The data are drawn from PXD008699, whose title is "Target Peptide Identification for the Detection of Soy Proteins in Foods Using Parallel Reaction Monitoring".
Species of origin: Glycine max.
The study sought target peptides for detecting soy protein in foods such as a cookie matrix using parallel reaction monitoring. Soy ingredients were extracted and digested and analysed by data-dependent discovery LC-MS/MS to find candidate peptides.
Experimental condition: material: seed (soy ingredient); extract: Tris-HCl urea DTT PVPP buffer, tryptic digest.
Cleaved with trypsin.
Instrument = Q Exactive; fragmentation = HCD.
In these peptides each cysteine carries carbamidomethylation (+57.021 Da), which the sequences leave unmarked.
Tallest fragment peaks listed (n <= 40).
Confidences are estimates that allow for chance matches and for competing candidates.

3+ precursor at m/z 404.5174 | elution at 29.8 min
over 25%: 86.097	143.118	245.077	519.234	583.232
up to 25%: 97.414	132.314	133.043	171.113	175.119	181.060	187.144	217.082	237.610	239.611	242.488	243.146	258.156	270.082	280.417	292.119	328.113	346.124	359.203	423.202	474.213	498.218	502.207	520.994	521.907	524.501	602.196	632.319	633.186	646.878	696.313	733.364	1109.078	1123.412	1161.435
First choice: GIDETICTM(+15.99)R, 0.99
Modifications: oxidation on M9
Calculated monoisotopic mass: 1210.5322 Da
Precursor mass error: -1.5 ppm
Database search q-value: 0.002
Precursor neutral mass: 1210.530 Da
Peak identities: 175.119 = y1+, 423.202 = y3+, 583.232 = y4+, 292.119 = y4++, 696.313 = y5+, 171.113 = b2+, 258.156 = y2-CH4SO+, 359.203 = y3-CH4SO+, 519.234 = y4-CH4SO+, 632.319 = y5-CH4SO+, 733.364 = y6-CH4SO+, 498.218 = b5-H2O+, 143.118 = a2+, 217.082 = int(DE-CO), 245.077 = int(DE), 328.113 = int(DET-H2O), 346.124 = int(DET), 86.097 = imm L/I, 133.043 = imm C(cam)